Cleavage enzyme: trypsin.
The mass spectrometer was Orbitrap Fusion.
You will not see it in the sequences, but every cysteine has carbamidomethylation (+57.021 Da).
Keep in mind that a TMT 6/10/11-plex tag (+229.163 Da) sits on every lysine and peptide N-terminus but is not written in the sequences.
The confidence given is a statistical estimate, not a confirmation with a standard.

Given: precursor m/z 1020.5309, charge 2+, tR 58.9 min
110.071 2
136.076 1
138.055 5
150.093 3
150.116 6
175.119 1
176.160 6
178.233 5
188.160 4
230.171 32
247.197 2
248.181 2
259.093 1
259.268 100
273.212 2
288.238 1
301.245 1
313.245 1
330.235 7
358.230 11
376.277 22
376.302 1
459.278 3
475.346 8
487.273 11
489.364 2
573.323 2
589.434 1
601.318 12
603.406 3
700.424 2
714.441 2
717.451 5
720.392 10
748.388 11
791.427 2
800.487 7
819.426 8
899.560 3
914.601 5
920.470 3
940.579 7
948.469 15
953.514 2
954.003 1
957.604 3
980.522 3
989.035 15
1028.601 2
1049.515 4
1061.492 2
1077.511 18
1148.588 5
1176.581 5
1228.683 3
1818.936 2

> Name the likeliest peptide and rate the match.
  QENFAEEVM(+15.99)NQVK | 99%

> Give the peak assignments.
376.277: y1, 475.346: y2, 603.406: y3, 717.451: y4, 358.230: b1, 487.273: b2, 601.318: b3, 748.388: b4, 819.426: b5, 948.469: b6, 1077.511: b7, 1176.581: b8, 700.424: y4-NH3, 800.487: y5-CH4SO, 899.560: y6-CH4SO, 1028.601: y7-CH4SO, 1228.683: y9-CH4SO, 330.235: a1, 459.278: a2, 573.323: a3, 720.392: a4, 791.427: a5, 920.470: a6, 1049.515: a7, 1148.588: a8, 230.171: cleaved tag

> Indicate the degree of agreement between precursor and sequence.
Calc. m/z 1020.5272, error +3.6 ppm.